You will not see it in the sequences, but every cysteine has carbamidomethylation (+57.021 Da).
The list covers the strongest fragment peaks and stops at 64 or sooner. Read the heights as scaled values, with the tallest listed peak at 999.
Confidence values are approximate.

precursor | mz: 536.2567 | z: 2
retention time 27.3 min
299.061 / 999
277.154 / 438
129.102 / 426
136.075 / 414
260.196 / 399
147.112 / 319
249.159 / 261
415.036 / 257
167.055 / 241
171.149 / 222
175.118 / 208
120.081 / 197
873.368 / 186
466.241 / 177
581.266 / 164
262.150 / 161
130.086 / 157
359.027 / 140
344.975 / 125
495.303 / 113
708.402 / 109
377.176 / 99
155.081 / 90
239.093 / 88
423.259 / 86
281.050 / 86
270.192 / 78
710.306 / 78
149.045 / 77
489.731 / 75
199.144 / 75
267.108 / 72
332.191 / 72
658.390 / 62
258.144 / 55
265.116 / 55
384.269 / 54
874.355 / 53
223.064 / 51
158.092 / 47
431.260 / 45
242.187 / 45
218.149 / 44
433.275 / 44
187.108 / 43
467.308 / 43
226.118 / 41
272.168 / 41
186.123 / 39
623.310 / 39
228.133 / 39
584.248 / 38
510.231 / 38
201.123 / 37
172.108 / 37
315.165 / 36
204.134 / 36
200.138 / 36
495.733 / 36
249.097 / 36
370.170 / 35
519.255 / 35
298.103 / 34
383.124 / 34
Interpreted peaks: 175.118 y1, 466.241 y4, 581.266 y5, 710.306 y6, 873.368 y7, 199.144 b2, 158.092 y1-NH3, 171.149 a2, 136.075 Y immonium
Top candidate: VVYEN(+0.98)AYGR
Reliability: 80%
Competing matches: none

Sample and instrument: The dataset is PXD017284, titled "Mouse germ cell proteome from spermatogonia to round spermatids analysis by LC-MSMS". Sampled organism(s): Mus musculus. The sample: material: male germ cells; time: round spermatids; fraction: fraction 1. Proteins were digested with trypsin. Which instrument and fragmentation? Q Exactive HF and HCD.